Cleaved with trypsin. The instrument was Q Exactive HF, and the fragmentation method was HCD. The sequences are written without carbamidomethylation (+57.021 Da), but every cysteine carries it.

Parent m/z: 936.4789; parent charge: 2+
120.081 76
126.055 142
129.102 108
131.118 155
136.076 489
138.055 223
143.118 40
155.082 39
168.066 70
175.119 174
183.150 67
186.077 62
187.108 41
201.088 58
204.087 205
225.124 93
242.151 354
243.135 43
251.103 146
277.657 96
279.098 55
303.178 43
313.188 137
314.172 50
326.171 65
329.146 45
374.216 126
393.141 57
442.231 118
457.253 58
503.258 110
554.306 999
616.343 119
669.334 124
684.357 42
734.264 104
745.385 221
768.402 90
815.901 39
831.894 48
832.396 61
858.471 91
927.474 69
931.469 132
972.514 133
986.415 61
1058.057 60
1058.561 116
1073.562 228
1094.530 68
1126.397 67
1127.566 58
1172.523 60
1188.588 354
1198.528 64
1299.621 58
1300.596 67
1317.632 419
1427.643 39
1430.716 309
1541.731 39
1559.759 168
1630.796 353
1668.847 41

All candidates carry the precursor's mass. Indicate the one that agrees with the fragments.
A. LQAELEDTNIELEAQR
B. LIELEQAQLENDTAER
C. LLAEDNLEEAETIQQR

LQAELEDTNIELEAQR, labeled A.

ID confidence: very high, 99%
Annotation: 175.119 [y1] | 303.178 [y2] | 374.216 [y3] | 503.258 [y4] | 616.343 [y5] | 745.385 [y6] | 858.471 [y7] | 972.514 [y8] | 1073.562 [y9] | 1188.588 [y10] | 1317.632 [y11] | 1430.716 [y12] | 1559.759 [y13] | 1630.796 [y14] | 815.901 [y14^2+] | 242.151 [b2] | 313.188 [b3] | 442.231 [b4] | 684.357 [b6] | 1127.566 [b10] | 1299.621 [y11-H2O] | 1300.596 [y11-NH3] | 225.124 [b2-NH3] | 927.474 [parent-H2O^2+] | 201.088 [int(AE)] | 243.135 [int(EL)] | 314.172 [int(AEL)] | 329.146 [int(QAE)]